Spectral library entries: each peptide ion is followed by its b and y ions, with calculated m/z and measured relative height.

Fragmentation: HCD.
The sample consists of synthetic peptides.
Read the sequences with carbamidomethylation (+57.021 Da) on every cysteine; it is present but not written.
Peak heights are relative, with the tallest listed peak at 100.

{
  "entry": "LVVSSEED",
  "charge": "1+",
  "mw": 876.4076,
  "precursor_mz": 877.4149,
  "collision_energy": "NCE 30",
  "ms2": [[665.262, 12, "y6"], [615.335, 7, "b6"], [566.194, 16, "y5"], [479.162, 10, "y4"], [399.260, 16, "b4"], [392.130, 9, "y3"], [312.228, 35, "b3"], [263.087, 23, "y2"], [213.160, 100, "b2"], [134.045, 7, "y1"]]
}

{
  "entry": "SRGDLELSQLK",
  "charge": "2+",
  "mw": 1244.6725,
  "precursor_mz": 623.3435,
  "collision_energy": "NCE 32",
  "ms2": [[1099.574, 37, "b10"], [1002.547, 13, "y9"], [986.490, 100, "b9"], [945.525, 2, "y8"], [858.432, 39, "b8"], [830.498, 14, "y7"], [771.400, 51, "b7"], [717.414, 5, "y6"], [658.315, 82, "b6"], [588.372, 18, "y5"], [579.828, 1, "y10++"], [550.291, 5, "b10++"], [529.273, 10, "b5"], [493.749, 7, "b9++"], [475.287, 23, "y4"], [429.719, 17, "b8++"], [416.189, 27, "b4"], [388.255, 8, "y3"], [386.203, 20, "b7++"], [329.661, 6, "b6++"], [260.197, 56, "y2"], [244.140, 8, "b2"], [147.113, 57, "y1"]]
}

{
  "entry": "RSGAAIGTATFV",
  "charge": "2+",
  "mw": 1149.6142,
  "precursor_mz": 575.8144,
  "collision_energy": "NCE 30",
  "ms2": [[1033.542, 17, "b11"], [886.474, 100, "b10"], [785.426, 51, "b9"], [714.389, 25, "b8"], [613.342, 22, "b7"], [556.320, 39, "b6"], [443.741, 24, "b10++"], [443.236, 14, "b5"], [393.217, 4, "b9++"], [366.202, 8, "y3"], [357.698, 18, "b8++"], [307.174, 3, "b7++"], [265.155, 67, "y2"], [118.086, 12, "y1"]]
}